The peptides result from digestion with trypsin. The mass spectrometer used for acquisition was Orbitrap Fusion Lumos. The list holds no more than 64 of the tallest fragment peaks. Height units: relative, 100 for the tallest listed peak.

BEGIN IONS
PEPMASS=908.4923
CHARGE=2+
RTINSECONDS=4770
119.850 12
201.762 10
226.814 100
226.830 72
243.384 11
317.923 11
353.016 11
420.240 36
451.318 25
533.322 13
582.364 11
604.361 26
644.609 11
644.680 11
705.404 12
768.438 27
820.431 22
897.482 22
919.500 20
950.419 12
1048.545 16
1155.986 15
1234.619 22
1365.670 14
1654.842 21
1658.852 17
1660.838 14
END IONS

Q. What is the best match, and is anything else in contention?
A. [+304.2071]-DIATN[+0.9840]VEWMK[+304.2071]
Posterior probability: 0.98

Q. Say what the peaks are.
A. 451.32: y1; 582.36: y2; 768.44: y3; 897.48: y4; 420.24: b1; 533.32: b2; 604.36: b3; 705.40: b4; 820.43: b5; 919.50: b6; 1048.55: b7; 1234.62: b8; 1365.67: b9

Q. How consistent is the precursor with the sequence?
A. Since the calculated m/z is 908.4940, the error works out to -1.8 ppm.